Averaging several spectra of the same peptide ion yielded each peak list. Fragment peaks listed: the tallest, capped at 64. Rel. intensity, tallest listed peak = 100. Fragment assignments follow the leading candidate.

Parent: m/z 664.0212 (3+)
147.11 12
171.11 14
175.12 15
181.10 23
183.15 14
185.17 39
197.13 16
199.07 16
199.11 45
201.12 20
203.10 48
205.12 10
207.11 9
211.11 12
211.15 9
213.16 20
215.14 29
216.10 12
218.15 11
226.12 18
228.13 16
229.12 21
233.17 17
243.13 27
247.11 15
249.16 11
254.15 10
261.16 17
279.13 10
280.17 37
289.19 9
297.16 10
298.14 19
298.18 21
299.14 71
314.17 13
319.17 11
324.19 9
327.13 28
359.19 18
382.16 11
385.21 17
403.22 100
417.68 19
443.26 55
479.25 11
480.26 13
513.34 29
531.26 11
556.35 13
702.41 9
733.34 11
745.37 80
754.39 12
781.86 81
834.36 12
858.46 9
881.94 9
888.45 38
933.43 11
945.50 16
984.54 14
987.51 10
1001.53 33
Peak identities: 147.11 y1 +K; 218.15 y2 +A; 443.26 y4 +PQ; 556.35 y5 +L; 213.16 b2 +VL; 201.12 y2-NH3; 185.17 a2
First choice: VLYEKQDTAGSELLPQAK
Confidence in the match: probable
Formula: C88H144N22O30 | Monoisotopic mass: 1989.0419 Da | Intensity explained: 12% | Protein match: Uncharacterized protein YbiB (ybiB, P30177) | Protein positions: 252-269 | Residues the ladder does not order: V1-L2, Y3-L13, P15-Q16

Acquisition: Organism: Escherichia coli. The fragments were produced by HCD.